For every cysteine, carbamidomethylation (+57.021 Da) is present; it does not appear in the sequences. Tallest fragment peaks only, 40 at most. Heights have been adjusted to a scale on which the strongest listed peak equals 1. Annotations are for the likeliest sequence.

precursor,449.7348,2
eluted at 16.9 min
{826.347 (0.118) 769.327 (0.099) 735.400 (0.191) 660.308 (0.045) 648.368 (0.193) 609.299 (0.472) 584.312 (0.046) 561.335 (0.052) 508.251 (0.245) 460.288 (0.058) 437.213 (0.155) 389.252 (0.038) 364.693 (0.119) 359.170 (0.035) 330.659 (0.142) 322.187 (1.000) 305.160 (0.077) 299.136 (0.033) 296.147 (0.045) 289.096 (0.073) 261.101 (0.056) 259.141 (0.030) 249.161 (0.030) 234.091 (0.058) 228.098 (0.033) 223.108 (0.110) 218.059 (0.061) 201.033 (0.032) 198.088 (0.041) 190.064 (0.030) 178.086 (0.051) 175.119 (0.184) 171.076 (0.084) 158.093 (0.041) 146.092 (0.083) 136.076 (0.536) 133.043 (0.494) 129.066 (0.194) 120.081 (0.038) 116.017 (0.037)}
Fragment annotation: 175.119 -> y1 | 389.252 -> y3 | 460.288 -> y4 | 561.335 -> y5 | 648.368 -> y6 | 735.400 -> y7 | 158.093 -> y1-NH3 | 259.141 -> y2-NH3 | 223.108 -> a2 | 136.076 -> imm. Y
Interpretation: YSSTAITR (confidence 99%)
Formula: C38H63N11O14 | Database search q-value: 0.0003 | Species: Homo sapiens | Specificity: one end was not made by the enzyme | Order not shown by the fragments: I6-T7

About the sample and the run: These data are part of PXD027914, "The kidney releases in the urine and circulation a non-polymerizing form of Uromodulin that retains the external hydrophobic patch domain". Derived from Homo sapiens. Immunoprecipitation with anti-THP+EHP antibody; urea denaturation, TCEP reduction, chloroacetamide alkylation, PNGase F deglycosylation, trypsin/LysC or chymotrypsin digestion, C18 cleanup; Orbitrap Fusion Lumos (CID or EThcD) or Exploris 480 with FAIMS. The sample: material: urine; method: Orbitrap Exploris 480, FAIMS 3 compensation voltages, 180 min gradient. Proteins were digested with trypsin. Fragmentation was done with HCD.